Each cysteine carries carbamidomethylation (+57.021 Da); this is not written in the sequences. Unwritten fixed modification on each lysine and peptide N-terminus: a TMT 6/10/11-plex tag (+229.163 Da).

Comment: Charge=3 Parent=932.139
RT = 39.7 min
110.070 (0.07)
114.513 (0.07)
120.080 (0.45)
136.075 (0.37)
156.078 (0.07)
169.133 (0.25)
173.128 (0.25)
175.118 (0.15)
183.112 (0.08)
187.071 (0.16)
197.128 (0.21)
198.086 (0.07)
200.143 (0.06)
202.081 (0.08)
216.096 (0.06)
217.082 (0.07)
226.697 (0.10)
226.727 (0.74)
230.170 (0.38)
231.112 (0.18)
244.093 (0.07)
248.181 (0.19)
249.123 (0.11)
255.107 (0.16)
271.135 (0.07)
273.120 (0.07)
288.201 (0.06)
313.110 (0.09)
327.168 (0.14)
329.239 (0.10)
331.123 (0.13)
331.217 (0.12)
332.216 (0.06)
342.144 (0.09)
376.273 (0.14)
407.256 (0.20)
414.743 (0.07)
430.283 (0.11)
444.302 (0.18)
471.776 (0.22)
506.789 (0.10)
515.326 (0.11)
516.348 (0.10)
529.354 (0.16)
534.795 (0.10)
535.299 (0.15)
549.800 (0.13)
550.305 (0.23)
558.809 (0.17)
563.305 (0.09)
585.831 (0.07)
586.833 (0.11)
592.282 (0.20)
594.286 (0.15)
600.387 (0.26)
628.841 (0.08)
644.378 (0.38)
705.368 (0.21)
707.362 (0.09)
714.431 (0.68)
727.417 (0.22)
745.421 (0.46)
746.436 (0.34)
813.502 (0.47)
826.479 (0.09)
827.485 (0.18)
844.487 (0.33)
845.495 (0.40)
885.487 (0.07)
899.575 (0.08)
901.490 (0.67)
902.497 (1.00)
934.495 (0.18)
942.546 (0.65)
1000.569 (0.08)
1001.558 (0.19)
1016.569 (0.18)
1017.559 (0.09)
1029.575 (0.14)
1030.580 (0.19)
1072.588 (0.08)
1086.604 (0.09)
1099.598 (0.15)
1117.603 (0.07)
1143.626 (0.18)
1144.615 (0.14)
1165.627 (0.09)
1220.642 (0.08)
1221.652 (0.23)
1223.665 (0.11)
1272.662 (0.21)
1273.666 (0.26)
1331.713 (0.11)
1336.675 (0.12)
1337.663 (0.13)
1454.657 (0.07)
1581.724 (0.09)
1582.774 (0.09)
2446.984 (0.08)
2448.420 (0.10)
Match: TIAETVGN[Deamidated]TVDENGYVPVICGLSR
Probability correct: 50%
Neutral mass: 2793.395 Da
What each peak is: imm(Y) at 136.075, y1+ at 175.118, cleaved tag at 230.170, b1+ at 331.217, b1+ isotope at 332.216, b2+ at 444.302, b3+ at 515.326, y5+ at 592.282, b4+ at 644.378, y6+ at 705.368, b5-H2O+ at 727.417, b5+ at 745.421, b5+ isotope at 746.436, b6-H2O+ at 826.479, b6+ at 844.487, b7+ at 901.490, y9+ at 1000.569, b8+ at 1016.569, b8+ isotope at 1017.559, b9-H2O+ at 1099.598, b9+ at 1117.603, y11+ at 1220.642, b11+ at 1331.713

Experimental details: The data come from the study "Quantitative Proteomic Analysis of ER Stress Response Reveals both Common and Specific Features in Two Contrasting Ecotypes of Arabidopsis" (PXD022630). This one is from Arabidopsis thaliana. Sample details: material: whole seedlings. Protease for the digest: trypsin. Spectra were acquired by HCD fragmentation; the instrument was Q Exactive.